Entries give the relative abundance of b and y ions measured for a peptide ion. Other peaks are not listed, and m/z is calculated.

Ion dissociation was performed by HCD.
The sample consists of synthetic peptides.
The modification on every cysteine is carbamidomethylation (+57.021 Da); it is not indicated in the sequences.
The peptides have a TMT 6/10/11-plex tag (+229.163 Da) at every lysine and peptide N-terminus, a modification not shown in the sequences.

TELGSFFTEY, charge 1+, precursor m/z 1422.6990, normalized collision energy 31
331.22; 0.320 <b1+>
460.26; 1.000 <b2+>
573.34; 0.670 <b3+>
630.37; 0.510 <b4+>
717.40; 0.840 <b5+>
864.47; 0.680 <b6+>
1011.53; 0.430 <b7+>
1112.58; 0.180 <b8+>
1241.63; 0.140 <b9+>

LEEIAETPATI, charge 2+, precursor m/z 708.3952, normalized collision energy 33
132.10; 0.060 <y1+>
233.15; 0.530 <y2+>
304.19; 0.030 <y3+>
343.25; 0.060 <b1+>
401.24; 0.500 <y4+>
472.30; 0.080 <b2+>
502.29; 0.060 <y5+>
601.34; 0.340 <b3+>
714.42; 0.520 <b4+>
785.46; 0.530 <b5+>
914.50; 0.880 <b6+>
1015.55; 1.000 <b7+>
1112.60; 0.010 <b8+>
1183.64; 0.100 <b9+>

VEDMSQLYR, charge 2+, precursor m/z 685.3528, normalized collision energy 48
175.12; 0.640 <y1+>
329.24; 0.240 <b1+>
338.18; 0.100 <y2+>
451.27; 0.050 <y3+>
458.28; 0.180 <b2+>
573.31; 1.000 <b3+>
579.32; 0.030 <y4+>
666.36; 0.030 <y5+>
704.35; 0.230 <b4+>
791.38; 0.110 <b5+>
797.40; 0.150 <y6+>
912.42; 0.020 <y7+>
919.44; 0.040 <b6+>

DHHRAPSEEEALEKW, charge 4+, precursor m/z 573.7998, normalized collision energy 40
205.10; 0.120 <y1+>
310.16; 0.010 <b3++>
344.18; 0.030 <b7+++>
345.20; 0.370 <b1+>
346.20; 0.040 <y3++>
387.20; 0.020 <b8+++>
388.21; 0.100 <b4++>
423.73; 0.050 <b5++>
430.21; 0.060 <b9+++>
472.26; 0.020 <b6++>
473.23; 0.040 <b10+++>
482.26; 0.120 <b2+>
515.77; 0.050 <b7++>
562.36; 0.510 <y2+>
567.31; 0.020 <y7++>
580.29; 0.410 <b8++>
619.32; 0.040 <b3+>
631.83; 0.030 <y8++>
644.82; 0.570 <b9++>
691.40; 0.380 <y3+>
696.70; 0.080 <b14+++>
709.34; 1.000 <b10++>
744.86; 0.420 <b11++>
775.42; 0.010 <b4+>
801.40; 0.050 <b12++>
804.48; 0.100 <y4+>
846.45; 0.020 <b5+>
865.92; 0.030 <b13++>
875.52; 0.030 <y5+>

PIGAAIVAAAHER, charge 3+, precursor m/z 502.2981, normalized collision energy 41
175.12; 0.170 <y1+>
221.11; 0.060 <y3++>
256.63; 0.040 <y4++>
292.15; 0.050 <y5++>
304.16; 0.060 <y2+>
327.67; 0.060 <y6++>
377.20; 0.010 <y7++>
440.31; 0.060 <b2+>
441.22; 0.100 <y3+>
497.33; 0.190 <b3+>
512.26; 0.150 <y4+>
568.37; 0.550 <b4+>
583.29; 0.260 <y5+>
639.40; 1.000 <b5+>
654.33; 0.490 <y6+>
752.49; 0.310 <b6+>
851.56; 0.020 <b7+>
866.48; 0.020 <y8+>